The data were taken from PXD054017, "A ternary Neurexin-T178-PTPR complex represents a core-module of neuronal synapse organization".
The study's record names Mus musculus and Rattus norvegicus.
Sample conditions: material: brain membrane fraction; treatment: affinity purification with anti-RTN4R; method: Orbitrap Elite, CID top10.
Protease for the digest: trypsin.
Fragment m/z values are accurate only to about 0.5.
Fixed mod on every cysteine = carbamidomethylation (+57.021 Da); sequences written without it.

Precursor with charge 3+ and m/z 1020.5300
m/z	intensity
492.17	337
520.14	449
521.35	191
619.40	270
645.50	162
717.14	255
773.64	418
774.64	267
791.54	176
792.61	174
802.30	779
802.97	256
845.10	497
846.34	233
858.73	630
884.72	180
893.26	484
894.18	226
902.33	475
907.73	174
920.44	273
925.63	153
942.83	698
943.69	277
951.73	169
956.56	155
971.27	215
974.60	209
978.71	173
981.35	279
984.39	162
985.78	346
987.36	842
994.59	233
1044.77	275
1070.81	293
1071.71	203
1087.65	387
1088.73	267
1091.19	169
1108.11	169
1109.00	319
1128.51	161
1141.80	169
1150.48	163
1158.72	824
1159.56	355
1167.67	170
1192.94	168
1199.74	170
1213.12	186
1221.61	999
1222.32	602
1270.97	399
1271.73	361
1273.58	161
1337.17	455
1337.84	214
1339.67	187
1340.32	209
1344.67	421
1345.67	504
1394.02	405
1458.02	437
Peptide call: (-17.03)-QGTLHVGDEIREINGISVANQTVEQLQK
Reliability: 0.99
Modified residues: cyclisation to pyroglutamate on the N-terminus
Molecular formula: C130H215N39O46
Precursor mass error: -0.1 ppm
Matched intensity: 46%
Bond coverage: 13 of 27
Neutral mass: 3058.568 Da
Order taken from the database: Q1-L4, I10-N14, S17-V18, N20-Q21, T22-V23, E24-K28
Assignments: 520.14 [b5], 619.40 [b6], 645.50 [y5], 773.64 [b14++], 791.54 [b8], 802.30 [b15++], 858.73 [b16++], 893.26 [y24+++ or b17-H2O++], 902.33 [b17++ or b9-H2O], 920.44 [b9], 951.73 [b18++], 956.56 [y8-NH3], 987.36 [b19++], 1070.81 [y19++], 1087.65 [y9], 1088.73 [y9 iso1], 1108.11 [b21++], 1158.72 [y10 or b22++], 1192.94 [y21++], 1221.61 [y22++], 1270.97 [y23++], 1339.67 [y24++], 1344.67 [y12]